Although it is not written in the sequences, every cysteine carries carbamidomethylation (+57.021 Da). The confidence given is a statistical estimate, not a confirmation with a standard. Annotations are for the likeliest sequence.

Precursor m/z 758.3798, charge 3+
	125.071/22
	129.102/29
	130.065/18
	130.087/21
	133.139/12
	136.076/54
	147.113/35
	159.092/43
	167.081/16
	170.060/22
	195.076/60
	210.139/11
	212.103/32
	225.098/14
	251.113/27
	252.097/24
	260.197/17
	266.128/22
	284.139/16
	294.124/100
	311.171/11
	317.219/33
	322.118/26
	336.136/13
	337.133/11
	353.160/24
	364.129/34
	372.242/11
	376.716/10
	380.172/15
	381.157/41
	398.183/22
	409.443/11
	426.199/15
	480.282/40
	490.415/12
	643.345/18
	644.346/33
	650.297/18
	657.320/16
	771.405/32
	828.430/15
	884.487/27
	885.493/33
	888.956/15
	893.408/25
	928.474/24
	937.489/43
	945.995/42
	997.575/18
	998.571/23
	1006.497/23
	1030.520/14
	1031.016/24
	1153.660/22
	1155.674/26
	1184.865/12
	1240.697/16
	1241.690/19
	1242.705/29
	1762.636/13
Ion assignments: -
Interpretation: no peptide assigned

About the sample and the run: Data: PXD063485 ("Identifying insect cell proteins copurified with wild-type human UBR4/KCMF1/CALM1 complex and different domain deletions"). Sample organism: Trichoplusia ni. Sample conditions: strain: High Five cells; material: purified recombinant human UBR4/KCMF1/CALM1 complex with copurified insect proteins; extract: HisTrap affinity and size-exclusion purification. Proteins were subjected to digestion with trypsin. The peptide ions were fragmented by HCD; the mass spectrometer was Orbitrap Exploris 480.